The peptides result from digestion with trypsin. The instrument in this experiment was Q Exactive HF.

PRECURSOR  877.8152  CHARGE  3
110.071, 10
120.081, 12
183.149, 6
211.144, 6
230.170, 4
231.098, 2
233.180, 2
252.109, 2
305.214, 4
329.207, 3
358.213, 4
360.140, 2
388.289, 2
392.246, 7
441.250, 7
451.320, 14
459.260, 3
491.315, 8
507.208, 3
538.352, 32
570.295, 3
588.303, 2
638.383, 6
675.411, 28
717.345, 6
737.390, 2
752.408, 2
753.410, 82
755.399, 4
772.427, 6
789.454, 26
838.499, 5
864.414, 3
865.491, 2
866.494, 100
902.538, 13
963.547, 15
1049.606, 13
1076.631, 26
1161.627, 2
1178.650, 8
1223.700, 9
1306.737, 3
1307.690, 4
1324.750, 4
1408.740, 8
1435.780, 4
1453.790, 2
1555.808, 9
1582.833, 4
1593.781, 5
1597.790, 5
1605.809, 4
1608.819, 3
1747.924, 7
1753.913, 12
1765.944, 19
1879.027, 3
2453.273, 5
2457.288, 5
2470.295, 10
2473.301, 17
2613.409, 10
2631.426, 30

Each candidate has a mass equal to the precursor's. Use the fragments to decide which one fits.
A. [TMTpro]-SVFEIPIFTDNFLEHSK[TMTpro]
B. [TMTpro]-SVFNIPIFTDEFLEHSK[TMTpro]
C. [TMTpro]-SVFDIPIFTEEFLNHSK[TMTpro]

Option C.

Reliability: high
Peak annotations:
mz,ion
866.49,b(5)
753.41,b(4)
538.35,y(2)
2631.43,precursor
675.41,y(3)
1076.63,b(7)
789.45,y(4)
1765.94,y(12)
963.55,b(6)
451.32,y(1)
902.54,y(5)
1049.61,y(6)
120.08,imm F
110.07,imm H
1555.81,y(10)
1223.70,b(8)
491.32,b(2)
1408.74,y(9)
1178.65,y(7)
1747.92,y(12)-H2O
392.25,b(1)
183.15,internal IP-CO
211.14,internal IP
717.35,internal PIFTEE
638.38,b(3)
772.43,y(4)-NH3
838.50,a(5)
358.21,internal PIF
1582.83,b(11)
1324.75,b(9)
305.21,cleaved tag
1307.69,y(8)
1435.78,b(10)-H2O
507.21,internal FTEE
1879.03,y(13)
459.26,internal PIFT
329.21,y(3)-H2O++
1306.74,b(9)-H2O
252.11,internal NH
588.30,internal PIFTE
1161.63,y(7)-NH3
360.14,internal TEE
231.10,internal TE
1453.79,b(10)